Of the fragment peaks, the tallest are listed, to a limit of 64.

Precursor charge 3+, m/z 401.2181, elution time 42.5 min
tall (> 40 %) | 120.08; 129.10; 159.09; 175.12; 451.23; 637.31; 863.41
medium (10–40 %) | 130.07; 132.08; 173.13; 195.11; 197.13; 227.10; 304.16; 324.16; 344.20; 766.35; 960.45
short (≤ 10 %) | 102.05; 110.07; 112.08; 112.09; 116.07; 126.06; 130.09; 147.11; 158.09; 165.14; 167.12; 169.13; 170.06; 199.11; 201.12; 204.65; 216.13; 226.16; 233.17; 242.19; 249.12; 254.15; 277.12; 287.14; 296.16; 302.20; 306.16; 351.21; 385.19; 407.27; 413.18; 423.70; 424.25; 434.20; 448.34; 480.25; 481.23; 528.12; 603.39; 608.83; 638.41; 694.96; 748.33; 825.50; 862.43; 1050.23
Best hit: IKPPEWFER, 99%
Chemical formula: C58H84N14O14
Precursor error: +2.8 ppm
Intensity explained: 55%
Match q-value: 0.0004
From protein: Lon protease (lon, S5ZQV9)
Neutral mass: 1200.632 Da
Marked peaks: 863.41 [y6], 175.12 [y1], 120.08 [imm(F)], 451.23 [y3], 159.09 [imm(W)], 637.31 [y4], 324.16 [PPE internal], 195.11 [PP internal], 766.35 [y5], 304.16 [y2], 227.10 [PE internal], 102.05 [imm(E)], 287.14 [y2-NH3], 199.11 [PE-CO internal], 434.20 [y3-NH3], 158.09 [y1-NH3], 226.16 [KP internal], 277.12 [FE internal], 167.12 [PP-CO internal], 112.09 [imm(R-NH3)], 242.19 [b2], 413.18 [PEW internal], 249.12 [FE-CO internal]

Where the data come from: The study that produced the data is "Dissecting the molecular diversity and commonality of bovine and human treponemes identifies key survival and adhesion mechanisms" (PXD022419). Recorded for this sample: organism: Treponema pedis; material: cell pellet. Digestion enzyme: trypsin. Instrument of acquisition: Q Exactive.